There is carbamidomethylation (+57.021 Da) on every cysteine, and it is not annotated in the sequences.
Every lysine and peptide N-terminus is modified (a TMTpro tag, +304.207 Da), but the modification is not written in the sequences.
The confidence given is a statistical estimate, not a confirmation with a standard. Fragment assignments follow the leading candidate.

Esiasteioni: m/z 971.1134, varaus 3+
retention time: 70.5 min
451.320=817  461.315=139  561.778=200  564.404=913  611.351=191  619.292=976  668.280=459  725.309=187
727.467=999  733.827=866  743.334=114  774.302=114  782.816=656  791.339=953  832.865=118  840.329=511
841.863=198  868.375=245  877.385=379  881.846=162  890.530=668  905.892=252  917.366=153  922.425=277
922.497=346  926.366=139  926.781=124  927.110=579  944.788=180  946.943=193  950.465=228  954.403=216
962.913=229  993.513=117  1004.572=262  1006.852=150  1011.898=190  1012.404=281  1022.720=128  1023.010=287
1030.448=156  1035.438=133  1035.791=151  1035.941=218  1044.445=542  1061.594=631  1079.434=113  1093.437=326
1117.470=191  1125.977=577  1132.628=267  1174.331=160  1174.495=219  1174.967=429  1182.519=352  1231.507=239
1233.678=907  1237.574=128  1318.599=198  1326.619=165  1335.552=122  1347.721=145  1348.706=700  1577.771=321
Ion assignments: 451.320 y1, 564.404 y2, 727.467 y3, 890.530 y4, 1004.572 y5, 1061.594 y6, 1132.628 y7, 1233.678 y8, 1347.721 y9, 461.315 b1, 1335.552 b8, 668.280 b8++, 782.816 b10++, 993.513 b6-H3PO4, 561.778 b7-H3PO4++, 1237.574 b8-H3PO4, 619.292 b8-H3PO4++, 733.827 b10-H3PO4++, 774.302 b10-NH3++, 881.846 b12-NH3++, 917.366 b13-NH3++
Top candidate: REGYNS(ph)EDNDNTAGNYYLK
Confidence: 0.90
Other candidates: none found
Elemental formula: C109[13C]14H186N29[15N]4O46P
Explained intensity: 45%
Taxon: Plasmodium falciparum

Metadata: The sample was taken from Plasmodium falciparum 3D7. Conditions of this sample: strain: 3D7; material: schizonts; treatment: compound 2 for 2 h then washout for 15 min; extract: phosphopeptides (SMOAC TiO2 and Fe-NTA), high pH reversed-phase fraction; tmt mix: PKG-GFP control, pkg T695A and pkg T695E lines (rapamycin treated), 3 biological x 2 technical replicates; fraction: 4. The peptides come from proteins digested with trypsin. Mass spectrometer Orbitrap Eclipse, fragmentation CID.